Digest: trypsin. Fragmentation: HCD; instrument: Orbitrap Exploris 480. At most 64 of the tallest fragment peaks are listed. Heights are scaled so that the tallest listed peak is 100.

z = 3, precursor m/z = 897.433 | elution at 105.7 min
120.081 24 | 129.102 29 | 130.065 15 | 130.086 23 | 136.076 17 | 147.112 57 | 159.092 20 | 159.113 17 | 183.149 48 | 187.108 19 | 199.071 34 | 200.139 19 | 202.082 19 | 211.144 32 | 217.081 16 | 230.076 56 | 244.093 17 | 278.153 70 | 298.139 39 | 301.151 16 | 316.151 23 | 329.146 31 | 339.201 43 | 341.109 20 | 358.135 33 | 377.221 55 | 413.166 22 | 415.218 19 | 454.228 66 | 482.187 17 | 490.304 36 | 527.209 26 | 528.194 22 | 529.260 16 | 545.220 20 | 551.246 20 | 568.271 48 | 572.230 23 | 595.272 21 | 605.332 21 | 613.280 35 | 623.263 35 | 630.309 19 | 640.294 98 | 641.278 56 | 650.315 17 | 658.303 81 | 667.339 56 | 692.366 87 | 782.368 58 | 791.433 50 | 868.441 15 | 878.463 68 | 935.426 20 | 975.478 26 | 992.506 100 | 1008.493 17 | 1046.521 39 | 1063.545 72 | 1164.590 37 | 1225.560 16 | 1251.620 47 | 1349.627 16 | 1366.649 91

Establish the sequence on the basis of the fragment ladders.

The precursor sits at m/z 897.433 with charge 3+, so the neutral mass is 2689.277 Da.

y series (read from the C-terminus; start 19.018, water plus a proton):
y1 147.112: +128.094 = K
y2 278.153: +131.041 = M
y3 377.221: +99.068 = V
y4 490.304: +113.083 = L/I
y5 605.332: +115.028 = D
y6 692.366: +87.034 = S
y7 791.433: +99.067 = V
y8 878.463: +87.030 = S
y9 992.506: +114.043 = N
y10 1063.545: +71.039 = A
y11 1164.590: +101.045 = T
y12 1251.620: +87.030 = S
y13 1366.649: +115.029 = D
Mass difference, last y ion to MH+: 1323.64 = a gap of unknown composition

Reading the b ions from the N-terminus, with a proton (1.007) as the start:
b2 217.081: +216.074 = perhaps D + T, or E + S (order unknown)
b3 316.151: +99.070 = V
b5 545.220: +229.069 = perhaps D + N (order unknown)
b6 658.303: +113.083 = L/I
b8 868.441: +210.138 = perhaps L/I + P (order unknown)
b? 1225.560: +357.119 = a gap of unknown composition

The complement of y 1366.649 lies 99.08 from b 1225.560: V

So far the sequence reads <216.074>V<229.069>L<210.138><357.119>VDSTANSVSDLVMK, with masses in place of the unread parts. I and L are not distinguished.

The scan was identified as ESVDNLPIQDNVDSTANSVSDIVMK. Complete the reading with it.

- ES: calculated 216.075, observed 216.074
- DN: calculated 229.070, observed 229.069
- PI: calculated 210.137, observed 210.138
- QDN: calculated 357.128, observed 357.119
The whole peptide comes to 2689.275 Da, against 2689.277 measured.

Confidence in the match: very high, 99%
Labelled peaks: y1-H2O at 129.102; y1-NH3 at 130.086; y1 at 147.112; int. SV-CO at 159.113; int. LP-CO at 183.149; int. SV at 187.108; b2-H2O at 199.071; int. NS at 202.082; int. LP at 211.144; b2 at 217.081; int. DN at 230.076; int. QD at 244.093; y2 at 278.153; b3-H2O at 298.139; int. NSV at 301.151; b3 at 316.151; int. VDN at 329.146; int. PIQ at 339.201; int. QDN at 358.135; y3 at 377.221; b4-H2O at 413.166; int. VSDI at 415.218; int. PIQD at 454.228; y4 at 490.304; b5-H2O at 527.209; b5-NH3 at 528.194; b5 at 545.220; int. PIQDN at 568.271; y5 at 605.332; a6 at 630.309; b6-H2O at 640.294; b6-NH3 at 641.278; b6 at 658.303; int. PIQDNV at 667.339; y6 at 692.366; y7 at 791.433; b8 at 868.441; y8 at 878.463; y9-NH3 at 975.478; y9 at 992.506; y10-NH3 at 1046.521; y10 at 1063.545; y11 at 1164.590; b11 at 1225.560; y12 at 1251.620; y13-NH3 at 1349.627; y13 at 1366.649